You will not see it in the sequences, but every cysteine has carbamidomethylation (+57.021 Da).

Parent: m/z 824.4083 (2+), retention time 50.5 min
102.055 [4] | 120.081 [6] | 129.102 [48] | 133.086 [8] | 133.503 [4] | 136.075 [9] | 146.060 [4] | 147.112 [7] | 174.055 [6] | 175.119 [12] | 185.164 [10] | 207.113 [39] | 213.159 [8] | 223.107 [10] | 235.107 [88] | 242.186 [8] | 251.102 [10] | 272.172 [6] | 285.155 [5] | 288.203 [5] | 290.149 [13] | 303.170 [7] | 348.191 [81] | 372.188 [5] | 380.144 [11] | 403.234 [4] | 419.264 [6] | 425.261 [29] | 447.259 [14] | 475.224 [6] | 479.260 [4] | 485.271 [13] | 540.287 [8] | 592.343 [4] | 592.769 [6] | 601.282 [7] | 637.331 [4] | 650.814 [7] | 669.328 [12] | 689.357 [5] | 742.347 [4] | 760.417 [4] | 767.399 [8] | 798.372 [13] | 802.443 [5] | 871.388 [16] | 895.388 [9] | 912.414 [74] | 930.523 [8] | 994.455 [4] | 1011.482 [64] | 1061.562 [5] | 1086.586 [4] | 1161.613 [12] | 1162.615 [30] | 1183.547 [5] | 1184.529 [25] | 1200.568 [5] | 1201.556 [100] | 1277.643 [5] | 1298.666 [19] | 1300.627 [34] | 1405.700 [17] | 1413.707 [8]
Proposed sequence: SFLVW[Trp->Kynurenin]VNEEDHLR
P(correct): 0.90
Not ruled out: none in contention
Error: -2.0 ppm
Matched intensity: 69%
Bonds covered: 11 of 12
Source protein: Creatine kinase M-type (CKM, P06732)
Location: 224-236
Protein's organism: Homo sapiens
Residues whose order the peaks leave open: S1-F2
Peak labels: y(1) (175.119) | y(2) (288.203) | y(3) (425.261) | y(4) (540.287) | y(5) (669.328) | y(6) (798.372) | y(7) (912.414) | y(8) (1011.482) | y(9) (1201.556) | y(9)²⁺ (601.282) | y(10) (1300.627) | y(10)²⁺ (650.814) | y(11) (1413.707) | b(2) (235.107) | b(3) (348.191) | b(4) (447.259) | b(5) (637.331) | y(7)-NH3 (895.388) | y(8)-NH3 (994.455) | y(9)-H2O (1183.547) | y(9)-NH3 (1184.529) | y(9)-NH3²⁺ (592.769) | a(2) (207.113) | a(4) (419.264) | int LV-CO (185.164) | int LV (213.159) | int VW[Trp->Kynurenin] (290.149) | int LVW[Trp->Kynurenin] (403.234) | imm E (102.055) | imm F (120.081)

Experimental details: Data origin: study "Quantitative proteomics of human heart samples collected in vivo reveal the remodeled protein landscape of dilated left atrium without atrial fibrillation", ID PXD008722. The specimen is from Homo sapiens. Sample conditions: material: right atrium biopsy; clinical group: mitral valve regurgitation; fraction: 8. Proteins were cut into peptides with trypsin. Spectra from Q Exactive, fragmentation method HCD.